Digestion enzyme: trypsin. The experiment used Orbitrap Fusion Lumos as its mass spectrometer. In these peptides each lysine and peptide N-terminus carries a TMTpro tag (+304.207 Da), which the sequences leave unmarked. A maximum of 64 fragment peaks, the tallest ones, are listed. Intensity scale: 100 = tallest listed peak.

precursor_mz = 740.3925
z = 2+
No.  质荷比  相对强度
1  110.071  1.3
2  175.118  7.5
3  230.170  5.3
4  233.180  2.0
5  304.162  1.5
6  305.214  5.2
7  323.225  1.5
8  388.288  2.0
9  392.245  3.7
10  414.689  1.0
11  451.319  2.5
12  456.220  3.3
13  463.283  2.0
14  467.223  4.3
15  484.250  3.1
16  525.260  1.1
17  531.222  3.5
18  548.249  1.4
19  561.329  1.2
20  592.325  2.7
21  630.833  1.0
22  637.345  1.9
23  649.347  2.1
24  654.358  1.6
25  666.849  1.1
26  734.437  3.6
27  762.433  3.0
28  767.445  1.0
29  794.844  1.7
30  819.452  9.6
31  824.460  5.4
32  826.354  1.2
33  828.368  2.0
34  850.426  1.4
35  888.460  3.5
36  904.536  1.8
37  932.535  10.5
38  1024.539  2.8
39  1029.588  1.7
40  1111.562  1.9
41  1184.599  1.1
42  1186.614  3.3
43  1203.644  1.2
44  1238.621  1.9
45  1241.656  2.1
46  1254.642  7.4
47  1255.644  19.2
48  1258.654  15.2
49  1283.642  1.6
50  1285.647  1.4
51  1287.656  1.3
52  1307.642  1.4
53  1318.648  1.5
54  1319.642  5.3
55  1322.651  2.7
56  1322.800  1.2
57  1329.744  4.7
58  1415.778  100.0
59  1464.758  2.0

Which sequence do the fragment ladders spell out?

Since the precursor at m/z 740.3925 has charge 2+, its neutral mass is 1478.770 Da.

The y ions, taken from the C-terminus, build up from water plus a proton (19.018):
y1 175.118: +156.100 = R
y2 304.162: +129.044 = E
y4 548.249: +244.087 = possibly D + E, or M(+15.99) + P
y? 888.460: +340.211 = a gap of unknown composition
The gap from the last y ion to the whole peptide (MH+) is 591.32, which corresponds to possibly T + W, after taking off the terminal +304.21

The b ions, taken from the N-terminus, build up from a proton (1.007):
b1 392.245: +391.238 = S with the terminal +304.21
b2 463.283: +71.038 = A
b3 592.325: +129.042 = E
b4 649.347: +57.022 = G
b5 762.433: +113.086 = L/I
b6 819.452: +57.019 = G
b7 932.535: +113.083 = L/I
b8 1029.588: +97.053 = P
Between the last b ion and the whole peptide (MH+ - H2O): 432.18 = a gap of unknown composition

Given the precursor mass, the b ion at 1029.588 and the y ion at 304.162 break bonds that are 147.04 apart: M(+15.99)

Assigned peptide SAEGIGLPM[Oxidation]ER, theoretical mass 1478.772 Da. Caveat: nothing in these steps tells L from I.

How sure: 99%
Peak annotations:
y1	175.118
y2	304.162
cleaved tag	305.214
b1	392.245
b2	463.283
y4-CH4SO	484.250
y4-NH3	531.222
y4	548.249
b3	592.325
b4	649.347
y6-CH4SO	654.358
a5	734.437
b5	762.433
y7-CH4SO	767.445
b6	819.452
y8-CH4SO	824.460
y8	888.460
a7	904.536
b7	932.535
y10-CH4SO	1024.539
b8	1029.588
b10-H2O	1287.656